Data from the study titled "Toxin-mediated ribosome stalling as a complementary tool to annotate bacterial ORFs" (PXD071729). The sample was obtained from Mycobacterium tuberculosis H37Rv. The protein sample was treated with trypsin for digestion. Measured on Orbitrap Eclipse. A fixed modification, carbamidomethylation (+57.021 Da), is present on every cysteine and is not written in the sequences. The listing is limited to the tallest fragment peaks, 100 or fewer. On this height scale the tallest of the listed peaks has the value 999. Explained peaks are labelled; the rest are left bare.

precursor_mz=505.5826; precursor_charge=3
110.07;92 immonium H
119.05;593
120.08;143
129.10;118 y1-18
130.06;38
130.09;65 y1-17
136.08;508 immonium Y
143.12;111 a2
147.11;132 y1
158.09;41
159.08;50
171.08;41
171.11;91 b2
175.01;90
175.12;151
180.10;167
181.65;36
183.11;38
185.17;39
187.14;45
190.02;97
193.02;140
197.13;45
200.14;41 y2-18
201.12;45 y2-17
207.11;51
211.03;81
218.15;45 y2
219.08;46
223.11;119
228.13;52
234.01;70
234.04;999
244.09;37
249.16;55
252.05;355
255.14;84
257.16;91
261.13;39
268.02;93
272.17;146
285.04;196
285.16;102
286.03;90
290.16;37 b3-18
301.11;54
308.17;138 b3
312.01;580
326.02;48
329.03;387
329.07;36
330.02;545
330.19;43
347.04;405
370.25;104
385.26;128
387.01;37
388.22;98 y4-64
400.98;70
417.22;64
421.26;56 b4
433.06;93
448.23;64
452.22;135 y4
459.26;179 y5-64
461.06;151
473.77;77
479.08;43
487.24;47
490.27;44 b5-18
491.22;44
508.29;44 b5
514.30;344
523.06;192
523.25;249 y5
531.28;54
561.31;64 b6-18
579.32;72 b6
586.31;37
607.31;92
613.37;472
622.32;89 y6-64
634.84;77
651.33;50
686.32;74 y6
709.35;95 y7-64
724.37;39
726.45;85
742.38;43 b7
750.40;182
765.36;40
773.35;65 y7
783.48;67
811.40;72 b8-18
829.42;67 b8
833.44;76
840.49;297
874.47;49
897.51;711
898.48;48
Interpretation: GIHISAYSYASM[+15.9949]AK
Match confidence: 99%
PTMs: oxidation on M12
Formula: C67H103N17O21S
Bond coverage: 11 of 13
Probable second peptide in the scan: LGGGLVEIPR, charge 2, m/z 505.80; its peaks: y1 175.12, b3 228.13, y2 272.17, b4 285.16, y3 385.26, y4 514.30, y5 613.37, y6 726.45, y7 783.48, y8 840.49